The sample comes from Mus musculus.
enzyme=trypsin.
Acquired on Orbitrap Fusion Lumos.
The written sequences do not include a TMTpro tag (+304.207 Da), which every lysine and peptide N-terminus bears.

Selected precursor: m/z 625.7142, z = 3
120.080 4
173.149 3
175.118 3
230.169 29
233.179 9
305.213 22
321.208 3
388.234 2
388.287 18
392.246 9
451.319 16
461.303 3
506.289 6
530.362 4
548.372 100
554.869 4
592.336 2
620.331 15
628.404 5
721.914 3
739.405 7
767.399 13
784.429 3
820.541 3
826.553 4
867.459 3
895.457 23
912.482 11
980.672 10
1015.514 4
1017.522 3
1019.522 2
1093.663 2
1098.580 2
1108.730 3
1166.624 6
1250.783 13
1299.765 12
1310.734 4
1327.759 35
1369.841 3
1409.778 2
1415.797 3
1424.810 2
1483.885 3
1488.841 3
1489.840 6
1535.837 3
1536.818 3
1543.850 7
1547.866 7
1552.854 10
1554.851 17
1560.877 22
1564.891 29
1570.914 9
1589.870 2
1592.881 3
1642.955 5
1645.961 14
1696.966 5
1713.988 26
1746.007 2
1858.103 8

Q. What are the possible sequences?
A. SNNFQKPK [99%]

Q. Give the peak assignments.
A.
y1 451.32
y2 548.37
y3 980.67
y4 1108.73
y4^2+ 554.87
y5^2+ 628.40
y6 1369.84
y7 1483.89
b1 392.25
b2 506.29
b3 620.33
b4 767.40
b5 895.46
b6 1327.76
b7 1424.81
y2-18 530.36
b6-17 1310.73
a3 592.34
a4 739.41
a5 867.46
a6 1299.77
immonium F 120.08
intact tag 305.21

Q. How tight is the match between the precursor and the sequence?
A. We calculate m/z 625.7138, so the error is +0.6 ppm.